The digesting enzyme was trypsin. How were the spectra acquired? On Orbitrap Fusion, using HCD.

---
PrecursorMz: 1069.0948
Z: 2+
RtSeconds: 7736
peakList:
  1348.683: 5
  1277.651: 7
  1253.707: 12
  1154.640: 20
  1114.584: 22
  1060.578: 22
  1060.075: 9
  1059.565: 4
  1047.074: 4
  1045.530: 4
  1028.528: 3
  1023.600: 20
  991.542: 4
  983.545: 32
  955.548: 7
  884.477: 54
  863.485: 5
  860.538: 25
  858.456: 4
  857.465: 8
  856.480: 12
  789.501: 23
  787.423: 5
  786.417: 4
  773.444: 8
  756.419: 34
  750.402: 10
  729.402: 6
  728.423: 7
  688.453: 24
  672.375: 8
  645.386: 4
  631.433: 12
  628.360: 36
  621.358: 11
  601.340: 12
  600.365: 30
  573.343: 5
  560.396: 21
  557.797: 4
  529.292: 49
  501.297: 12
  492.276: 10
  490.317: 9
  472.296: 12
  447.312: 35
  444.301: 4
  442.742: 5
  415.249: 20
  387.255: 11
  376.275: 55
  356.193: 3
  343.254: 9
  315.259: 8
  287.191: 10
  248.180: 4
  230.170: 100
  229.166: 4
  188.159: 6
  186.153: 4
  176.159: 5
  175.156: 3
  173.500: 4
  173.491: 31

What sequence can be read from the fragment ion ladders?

The precursor at m/z 1069.0948 with charge 2+ has a neutral mass of 2136.175 Da.

Here is the y series, read from the C-terminus and starting from water plus a proton (19.018):
y1 376.275: +357.257 = K(+229.16)
y2 447.312: +71.037 = A
y3 560.396: +113.084 = L/I
y4 631.433: +71.037 = A
y5 688.453: +57.020 = G
y6 789.501: +101.048 = T
y7 860.538: +71.037 = A
y8 1023.600: +163.062 = Y
y9 1154.640: +131.040 = M
y10 1253.707: +99.067 = V
The last y ion falls 883.48 short of MH+, which corresponds to an unresolved gap

In the b series, reading runs from the N-terminus and begins at a proton (1.007):
b1 287.191: +286.184 = G with the terminal +229.16
b2 415.249: +128.058 = Q
b3 529.292: +114.043 = N
b4 628.360: +99.068 = V
b5 756.419: +128.059 = Q
b6 884.477: +128.058 = Q
b7 983.545: +99.068 = V
b8 1114.584: +131.039 = M
b9 1277.651: +163.067 = Y
b10 1348.683: +71.032 = A

The peptide matched here is (+229.16)-GQNVQQVMYATGALAK(+229.16); its mass is calculated as 2136.177 Da. Caveat: nothing in these steps tells L from I.

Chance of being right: 0.99
Labelled peaks:
376.28: y(1) +K(+229.16)
447.31: y(2) +A
560.40: y(3) +L
631.43: y(4) +A
688.45: y(5) +G
789.50: y(6) +T
860.54: y(7) +A
1023.60: y(8) +Y
1154.64: y(9) +M
1253.71: y(10) +V
287.19: b(1) +(+229.16)-G
415.25: b(2) +Q
529.29: b(3) +N
628.36: b(4) +V
756.42: b(5) +Q
884.48: b(6) +Q
983.55: b(7) +V
1114.58: b(8) +M
1277.65: b(9) +Y
1348.68: b(10) +A
387.26: a(2)
501.30: a(3)
600.37: a(4)
728.42: a(5)
856.48: a(6)
955.55: a(7)
1060.58: p-NH3²⁺
356.19: VQQ internal
230.17: whole tag
Apparently also in the isolation window: (+229.16)-LEEAGGATSVQIEMNK(+229.16) (2+), giving b(2) 472.30, y(2) 490.32, b(3) 601.34, y(3) 621.36, b(4) 672.38, y(4) 750.40, b(6) 786.42, y(5) 863.49, y(6) 991.54, b(9) 1045.53